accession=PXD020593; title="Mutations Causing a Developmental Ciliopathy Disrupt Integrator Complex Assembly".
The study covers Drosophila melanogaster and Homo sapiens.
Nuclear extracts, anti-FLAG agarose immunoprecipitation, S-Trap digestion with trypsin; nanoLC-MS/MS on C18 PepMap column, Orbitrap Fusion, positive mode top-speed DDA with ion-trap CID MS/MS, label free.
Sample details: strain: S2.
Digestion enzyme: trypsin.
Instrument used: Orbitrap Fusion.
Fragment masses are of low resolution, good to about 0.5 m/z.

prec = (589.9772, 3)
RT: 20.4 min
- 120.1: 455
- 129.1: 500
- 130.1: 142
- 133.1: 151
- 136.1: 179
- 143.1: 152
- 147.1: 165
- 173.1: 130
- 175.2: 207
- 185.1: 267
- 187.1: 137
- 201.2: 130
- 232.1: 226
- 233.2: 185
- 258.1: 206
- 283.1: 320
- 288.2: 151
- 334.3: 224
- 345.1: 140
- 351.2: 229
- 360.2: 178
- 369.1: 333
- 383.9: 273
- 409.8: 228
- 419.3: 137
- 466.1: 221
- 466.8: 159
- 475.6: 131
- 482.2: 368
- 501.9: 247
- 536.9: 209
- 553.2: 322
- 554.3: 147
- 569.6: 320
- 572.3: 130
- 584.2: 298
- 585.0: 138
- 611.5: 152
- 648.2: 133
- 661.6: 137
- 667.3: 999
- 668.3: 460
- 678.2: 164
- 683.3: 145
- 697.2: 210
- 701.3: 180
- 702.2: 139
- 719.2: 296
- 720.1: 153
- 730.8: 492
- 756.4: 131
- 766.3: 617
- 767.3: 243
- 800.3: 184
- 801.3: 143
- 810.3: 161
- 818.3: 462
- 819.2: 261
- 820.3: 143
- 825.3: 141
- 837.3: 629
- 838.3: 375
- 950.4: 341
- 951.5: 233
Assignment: C[Carbamidomethyl]PSTTTAVLAVNALHGR, secure, 99%
Precursor error: +0.0 ppm
Intensity explained: 57%
Bonds covered: 14 of 16
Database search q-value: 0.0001
Order not fixed by the main ion series: C1-P2
What each peak is:
  175.2 y1
  232.1 y2
  369.1 y3
  185.1 y3^2
  482.2 y4
  553.2 y5
  667.3 y6
  334.3 y6^2
  766.3 y7
  837.3 y8
  419.3 y8^2
  950.4 y9
  611.5 y12^2
  258.1 b2
  345.1 b3
  648.2 b6
  719.2 b7
  818.3 b8
  409.8 b8^2
  466.1 b9^2
  501.9 b10^2
  800.3 b8-H2O
  584.2 p-H2O^3
  554.3 y5 13C
  668.3 y6 13C
  720.1 b7 13C
  767.3 y7 13C
  819.2 b8 13C
  838.3 y8 13C
  951.5 y9 13C